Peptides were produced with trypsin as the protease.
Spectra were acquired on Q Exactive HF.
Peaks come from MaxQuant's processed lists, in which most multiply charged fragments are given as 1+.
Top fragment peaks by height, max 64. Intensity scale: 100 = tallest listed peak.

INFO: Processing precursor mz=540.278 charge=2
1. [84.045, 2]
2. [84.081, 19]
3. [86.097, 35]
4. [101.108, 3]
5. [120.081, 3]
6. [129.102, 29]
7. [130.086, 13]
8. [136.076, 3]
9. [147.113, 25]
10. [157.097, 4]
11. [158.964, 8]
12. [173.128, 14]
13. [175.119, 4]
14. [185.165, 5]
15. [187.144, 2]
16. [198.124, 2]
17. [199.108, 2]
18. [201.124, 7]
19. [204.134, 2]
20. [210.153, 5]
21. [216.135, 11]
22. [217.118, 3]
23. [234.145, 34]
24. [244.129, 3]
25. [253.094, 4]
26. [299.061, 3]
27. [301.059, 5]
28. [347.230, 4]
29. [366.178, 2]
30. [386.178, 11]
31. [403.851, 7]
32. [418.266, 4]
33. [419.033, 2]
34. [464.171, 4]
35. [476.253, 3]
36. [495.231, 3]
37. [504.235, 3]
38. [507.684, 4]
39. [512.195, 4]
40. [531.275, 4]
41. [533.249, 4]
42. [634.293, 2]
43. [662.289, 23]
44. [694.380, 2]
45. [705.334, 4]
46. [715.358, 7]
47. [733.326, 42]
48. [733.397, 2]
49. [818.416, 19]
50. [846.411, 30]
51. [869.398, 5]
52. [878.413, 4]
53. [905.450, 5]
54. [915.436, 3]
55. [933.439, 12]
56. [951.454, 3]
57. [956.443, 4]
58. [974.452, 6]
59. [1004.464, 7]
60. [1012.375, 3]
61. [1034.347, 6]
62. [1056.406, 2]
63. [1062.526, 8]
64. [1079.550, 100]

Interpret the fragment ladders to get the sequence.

The neutral mass is 1078.541 Da for the 2+ precursor at m/z 540.278.

y series (read from the C-terminus; start 19.018, water plus a proton):
y1 147.113: +128.095 = K
y2 234.145: +87.032 = S
y3 347.230: +113.085 = L/I
y4 418.266: +71.036 = A
y6 694.380: +276.114 = a gap (could be E + F, in either order)
What remains between the final y ion and the whole peptide (MH+)? 385.17 = residues not identified by this step

Start at 1.007 (a proton) and follow the b series from the N-terminus:
b(n) 386.178: +385.171 = residues not identified by this step
b(n) 533.249: +147.071 = F
b(n) 662.289: +129.040 = E
b(n) 733.326: +71.037 = A
b(n) 846.411: +113.085 = L/I
b(n) 933.439: +87.028 = S
Spacing between the final b ion and MH+ minus water: 128.10 = K

Sequence with mass gaps: [385.171 Da]FEALSK. Any L could be I.

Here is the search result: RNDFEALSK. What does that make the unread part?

385.171 Da is RND, whose residues add up to 385.171.
Peptide mass: 1078.541 Da (calculated).

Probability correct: 99%
Interpreted peaks: y1 +K = 147.11; y2 +S = 234.15; y3 +L = 347.23; y4 +A = 418.27; y6 +FE = 694.38; b3 +RND = 386.18; b4 +F = 533.25; b5 +E = 662.29; b6 +A = 733.33; b7 +L = 846.41; b8 +S = 933.44; y1-H2O = 129.10; y1-NH3 = 130.09; y2-H2O = 216.14; y2-NH3 = 217.12; y4-NH3++ = 201.12; b8-H2O = 915.44; a5 = 634.29; a6 = 705.33; a7 = 818.42; a8 = 905.45; precursor-H2O++ = 531.28; precursor = 1079.55; E-H2O immonium = 84.05; K-NH3 immonium = 84.08; L/I immonium = 86.10; K immonium = 101.11; F immonium = 120.08